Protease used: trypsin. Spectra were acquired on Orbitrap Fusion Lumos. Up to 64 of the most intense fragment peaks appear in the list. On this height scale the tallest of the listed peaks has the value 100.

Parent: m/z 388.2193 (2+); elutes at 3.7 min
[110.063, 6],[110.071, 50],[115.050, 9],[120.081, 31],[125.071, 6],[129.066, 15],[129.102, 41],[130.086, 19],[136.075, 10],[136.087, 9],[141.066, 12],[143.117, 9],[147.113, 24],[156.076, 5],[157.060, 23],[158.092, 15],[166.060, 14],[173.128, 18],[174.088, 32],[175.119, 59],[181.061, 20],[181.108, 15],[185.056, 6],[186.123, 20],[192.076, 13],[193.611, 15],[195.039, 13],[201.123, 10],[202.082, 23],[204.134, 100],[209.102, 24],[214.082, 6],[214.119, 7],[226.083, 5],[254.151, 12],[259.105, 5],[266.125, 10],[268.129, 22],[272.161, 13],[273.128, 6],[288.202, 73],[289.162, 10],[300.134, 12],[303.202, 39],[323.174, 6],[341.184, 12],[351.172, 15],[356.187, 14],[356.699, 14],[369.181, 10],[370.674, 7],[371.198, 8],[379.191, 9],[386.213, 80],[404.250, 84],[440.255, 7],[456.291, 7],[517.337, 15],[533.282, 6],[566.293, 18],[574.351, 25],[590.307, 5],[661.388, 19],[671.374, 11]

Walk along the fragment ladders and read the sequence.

Neutral precursor mass: 774.424 Da, from m/z 388.2193 at charge 2+.

y series, C-terminal residue first, counted from water plus a proton (19.018):
y1 147.113: +128.095 = K
y2 204.134: +57.021 = G
y3 303.202: +99.068 = V
y4 404.250: +101.048 = T
y5 517.337: +113.087 = L/I
y6 574.351: +57.014 = G
y7 661.388: +87.037 = S
MH+ - last y ion: 114.04 = N

b series, read from the N-terminus, starting from a proton (1.007):
b2 202.082: +201.075 = tentatively N + S, order unknown
b3 259.105: +57.023 = G

Assigned peptide NSGITVGK, theoretical mass 774.424 Da. Telling L from I takes more than these masses.

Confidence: confident
What each peak is: 129.102 y_1-H2O, 130.086 y_1-NH3, 147.113 y_1, 174.088 a_2, 185.056 b_2-NH3, 186.123 y_2-H2O, 202.082 b_2, 204.134 y_2, 254.151 int(GIT-H2O), 259.105 b_3, 272.161 int(GIT), 303.202 y_3, 404.250 y_4, 517.337 y_5, 574.351 y_6, 661.388 y_7